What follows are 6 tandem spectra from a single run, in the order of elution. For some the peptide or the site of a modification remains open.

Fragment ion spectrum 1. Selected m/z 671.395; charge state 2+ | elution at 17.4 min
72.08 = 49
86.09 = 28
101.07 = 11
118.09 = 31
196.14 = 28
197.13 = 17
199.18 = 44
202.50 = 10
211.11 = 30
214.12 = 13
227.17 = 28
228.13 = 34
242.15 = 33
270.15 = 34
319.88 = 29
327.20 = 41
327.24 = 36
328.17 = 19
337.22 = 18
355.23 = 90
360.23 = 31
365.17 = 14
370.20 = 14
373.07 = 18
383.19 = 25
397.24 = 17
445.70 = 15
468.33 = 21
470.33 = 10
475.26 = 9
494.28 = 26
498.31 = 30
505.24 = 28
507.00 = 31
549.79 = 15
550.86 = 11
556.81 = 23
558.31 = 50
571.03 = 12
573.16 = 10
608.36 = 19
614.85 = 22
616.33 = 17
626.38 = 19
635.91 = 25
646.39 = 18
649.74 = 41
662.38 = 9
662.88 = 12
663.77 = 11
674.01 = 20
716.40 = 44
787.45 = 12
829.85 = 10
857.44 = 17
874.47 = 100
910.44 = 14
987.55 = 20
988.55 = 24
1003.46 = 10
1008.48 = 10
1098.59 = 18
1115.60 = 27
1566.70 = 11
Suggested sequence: LLQLSAAAVDKGR
Posterior probability: 0.99
Also possible: none in contention
Mods: none
Chemical formula: C58H104N18O18
Protein match: A-kinase anchoring protein 3 (AKAP3, A0A3Q2HIA1)
Organism: Equus caballus
Observed mass: 1340.775 Da
Marked peaks:
mz,ion
72.08,immonium V
86.09,immonium L/I
101.07,immonium Q
199.18,a2
214.12,AAA internal
227.17,b2
242.15,LQ internal
327.24,a3
337.22,b3-H2O
355.23,b3
360.23,y3
475.26,y4
494.28,y10^2
549.79,y11-NH3^2
558.31,y11^2
614.85,y12^2
626.38,b6
662.38,p-H2O^2
662.88,p-NH3^2
716.40,y7
787.45,y8
857.44,y9-NH3
874.47,y9
987.55,y10
988.55,y10 M+1
1098.59,y11-NH3
1115.60,y11

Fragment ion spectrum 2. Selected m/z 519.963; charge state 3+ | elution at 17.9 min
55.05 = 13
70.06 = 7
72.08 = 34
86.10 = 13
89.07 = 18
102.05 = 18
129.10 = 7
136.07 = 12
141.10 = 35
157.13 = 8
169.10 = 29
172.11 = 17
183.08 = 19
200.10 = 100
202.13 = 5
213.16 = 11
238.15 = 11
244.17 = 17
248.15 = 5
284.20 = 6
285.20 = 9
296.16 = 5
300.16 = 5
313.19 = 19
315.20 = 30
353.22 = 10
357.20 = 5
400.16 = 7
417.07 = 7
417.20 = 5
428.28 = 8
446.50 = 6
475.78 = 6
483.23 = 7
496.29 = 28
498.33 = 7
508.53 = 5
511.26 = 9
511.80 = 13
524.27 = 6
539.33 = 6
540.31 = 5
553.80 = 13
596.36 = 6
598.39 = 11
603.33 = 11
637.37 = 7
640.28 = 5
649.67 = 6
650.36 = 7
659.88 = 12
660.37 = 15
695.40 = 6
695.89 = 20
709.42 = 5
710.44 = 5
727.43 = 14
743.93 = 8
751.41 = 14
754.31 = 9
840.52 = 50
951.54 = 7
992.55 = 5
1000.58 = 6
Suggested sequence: APLGRAVPGLPGAEPR
Posterior probability: 0.45
Also possible: none of these (confidence 0.55)
Observed mass: 1556.867 Da
Marked peaks:
mz,ion
70.06,immonium P
72.08,immonium V
86.10,immonium L/I
102.05,immonium E
141.10,a2
169.10,b2
496.29,y15^3
511.26,y5-H2O
695.40,y14^2
743.93,y15^2
992.55,y10
Probable co-eluting peptide: AQLEGIIAPK, charge 2, m/z 520.31; its peaks: b2 200.10, y2 244.17, b3 313.19, y3 315.20, y6 598.39, y7 727.43, y8 840.52

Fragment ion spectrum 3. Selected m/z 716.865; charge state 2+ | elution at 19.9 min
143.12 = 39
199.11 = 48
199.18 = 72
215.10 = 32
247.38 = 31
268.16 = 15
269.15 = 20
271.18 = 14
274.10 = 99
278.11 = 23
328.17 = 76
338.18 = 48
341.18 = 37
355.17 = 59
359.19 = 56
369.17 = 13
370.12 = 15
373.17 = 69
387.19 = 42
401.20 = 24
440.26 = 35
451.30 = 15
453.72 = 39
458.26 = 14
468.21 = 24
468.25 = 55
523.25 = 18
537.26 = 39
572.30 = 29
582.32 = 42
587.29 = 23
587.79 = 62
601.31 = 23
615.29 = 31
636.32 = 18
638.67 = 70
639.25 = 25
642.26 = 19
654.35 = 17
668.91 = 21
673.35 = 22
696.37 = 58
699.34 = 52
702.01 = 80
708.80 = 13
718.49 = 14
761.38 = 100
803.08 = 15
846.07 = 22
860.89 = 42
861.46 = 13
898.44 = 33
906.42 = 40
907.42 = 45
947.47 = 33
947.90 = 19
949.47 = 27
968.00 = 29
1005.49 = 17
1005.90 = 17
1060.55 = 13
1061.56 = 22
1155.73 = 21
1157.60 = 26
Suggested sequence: VDGTISVPETWTK
Posterior probability: 0.90
Also possible: none in contention
Mods: none
Chemical formula: C64H101N15O22
Protein match: Tektin (TEKT5, F6V3B0)
Organism: Equus caballus
Observed mass: 1431.715 Da
Marked peaks:
mz,ion
215.10,b2
274.10,DGT internal
355.17,b4-H2O
359.19,GTIS internal
373.17,b4
387.19,DGTI internal
468.25,b5-H2O
572.30,y10-H2O^2
601.31,y11-NH3^2
654.35,b7-H2O
761.38,y6
898.44,b9
947.47,y8
1060.55,y9

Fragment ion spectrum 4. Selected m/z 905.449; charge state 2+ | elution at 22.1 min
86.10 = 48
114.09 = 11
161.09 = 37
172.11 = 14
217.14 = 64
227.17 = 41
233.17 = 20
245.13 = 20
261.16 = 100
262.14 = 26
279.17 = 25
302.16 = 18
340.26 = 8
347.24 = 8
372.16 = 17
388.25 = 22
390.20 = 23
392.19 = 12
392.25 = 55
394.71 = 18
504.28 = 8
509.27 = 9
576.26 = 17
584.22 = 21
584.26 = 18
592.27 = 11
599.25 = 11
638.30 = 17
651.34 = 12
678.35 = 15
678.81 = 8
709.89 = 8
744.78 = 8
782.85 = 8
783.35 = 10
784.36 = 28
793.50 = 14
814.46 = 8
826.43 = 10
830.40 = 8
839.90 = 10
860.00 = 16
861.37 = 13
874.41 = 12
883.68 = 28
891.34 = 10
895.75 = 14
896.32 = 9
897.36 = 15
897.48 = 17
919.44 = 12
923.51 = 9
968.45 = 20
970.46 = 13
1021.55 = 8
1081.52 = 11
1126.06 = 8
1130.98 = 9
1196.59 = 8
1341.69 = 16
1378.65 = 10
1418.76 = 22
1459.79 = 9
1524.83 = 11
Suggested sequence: LIIDC[Carbamidomethyl]NIAC[Carbamidomethyl]VEAYQK
Posterior probability: 0.90
Also possible: none in contention
Mods: carbamidomethylation on C5 and carbamidomethylation on C9
Chemical formula: C78H128N20O25S2
Protein match: Serine peptidase inhibitor, Kunitz type 4 (SPINT4, A0A5F5PRM3)
Organism: Equus caballus
Observed mass: 1808.883 Da
Marked peaks:
mz,ion
86.10,immonium L/I
227.17,b2
340.26,b3
509.27,y4
638.30,y5
783.35,y13-H2O^2
839.90,y14-H2O^2
968.45,y8
1081.52,y9

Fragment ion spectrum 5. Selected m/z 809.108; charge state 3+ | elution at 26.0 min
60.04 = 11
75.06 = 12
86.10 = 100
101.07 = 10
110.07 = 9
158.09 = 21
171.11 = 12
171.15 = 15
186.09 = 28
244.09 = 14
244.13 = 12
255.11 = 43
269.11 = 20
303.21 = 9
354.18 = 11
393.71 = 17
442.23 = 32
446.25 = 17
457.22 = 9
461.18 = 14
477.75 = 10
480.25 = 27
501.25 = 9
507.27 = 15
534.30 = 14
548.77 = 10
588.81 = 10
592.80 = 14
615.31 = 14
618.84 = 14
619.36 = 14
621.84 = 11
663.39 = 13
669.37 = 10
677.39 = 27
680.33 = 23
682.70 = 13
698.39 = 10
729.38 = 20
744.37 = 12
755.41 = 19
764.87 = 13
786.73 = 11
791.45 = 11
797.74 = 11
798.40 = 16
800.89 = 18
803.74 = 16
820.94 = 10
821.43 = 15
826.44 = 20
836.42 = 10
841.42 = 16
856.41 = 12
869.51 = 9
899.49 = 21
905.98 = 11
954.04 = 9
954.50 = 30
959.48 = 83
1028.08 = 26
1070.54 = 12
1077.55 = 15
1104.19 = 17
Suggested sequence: NASVFINRPALGILPPENFVEK
Posterior probability: 0.60
Also possible: none of these (confidence 0.40)
Observed mass: 2424.302 Da
Marked peaks:
mz,ion
60.04,immonium S
86.10,immonium L/I
158.09,a2
186.09,b2
255.11,b3-H2O
354.18,b4-H2O
480.25,y8^2
501.25,b5-H2O
615.31,b6-NH3
621.84,y11^2
669.37,y12-H2O^2
677.39,b13^2
954.04,y17^2
959.48,y8
Probable co-eluting peptide: HMTFVIGINTNMIQAGLEAHTK, charge 3, m/z 809.42; its peaks: b2 269.11, y6 698.39, b6 729.38, y7 755.41, y8 826.44, y9 954.50

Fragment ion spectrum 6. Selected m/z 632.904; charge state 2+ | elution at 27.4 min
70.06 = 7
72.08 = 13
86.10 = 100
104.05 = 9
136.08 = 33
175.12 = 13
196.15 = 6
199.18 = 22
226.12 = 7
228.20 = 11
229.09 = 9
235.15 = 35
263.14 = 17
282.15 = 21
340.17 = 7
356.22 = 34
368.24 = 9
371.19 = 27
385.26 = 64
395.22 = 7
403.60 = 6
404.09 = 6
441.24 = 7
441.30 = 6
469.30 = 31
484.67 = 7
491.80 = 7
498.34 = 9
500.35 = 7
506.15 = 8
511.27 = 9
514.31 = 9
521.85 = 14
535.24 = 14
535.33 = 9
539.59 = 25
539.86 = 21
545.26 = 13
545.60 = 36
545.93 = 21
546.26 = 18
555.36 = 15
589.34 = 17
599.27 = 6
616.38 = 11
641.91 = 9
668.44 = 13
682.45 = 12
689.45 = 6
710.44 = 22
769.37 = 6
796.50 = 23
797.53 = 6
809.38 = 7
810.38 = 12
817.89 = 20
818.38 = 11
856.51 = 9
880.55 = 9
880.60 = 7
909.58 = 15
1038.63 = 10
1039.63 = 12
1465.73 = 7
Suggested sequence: ILEIQLGIPIR
Posterior probability: 0.99
Also possible: none in contention
Mods: none
Chemical formula: C59H105N15O15
Observed mass: 1263.793 Da
Marked peaks:
mz,ion
70.06,immonium P
86.10,immonium L/I
175.12,y1
199.18,a2
356.22,b3
371.19,EIQ internal
385.26,y3
441.30,a4
469.30,b4
498.34,y4
555.36,y5
668.44,y6
682.45,a6
710.44,b6
796.50,y7
880.55,b8
909.58,y8
1038.63,y9
1039.63,y9 M+1

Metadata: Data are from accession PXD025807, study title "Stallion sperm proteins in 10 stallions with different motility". The sample is from Equus caballus. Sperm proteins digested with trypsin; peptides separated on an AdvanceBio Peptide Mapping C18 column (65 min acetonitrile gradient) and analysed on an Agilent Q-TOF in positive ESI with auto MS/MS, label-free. Sample details: material: spermatozoa; method: reversed-phase UHPLC, positive ESI, Q-TOF, auto MS/MS, label-free. Proteins were cut into peptides with trypsin. Fragmented using CID.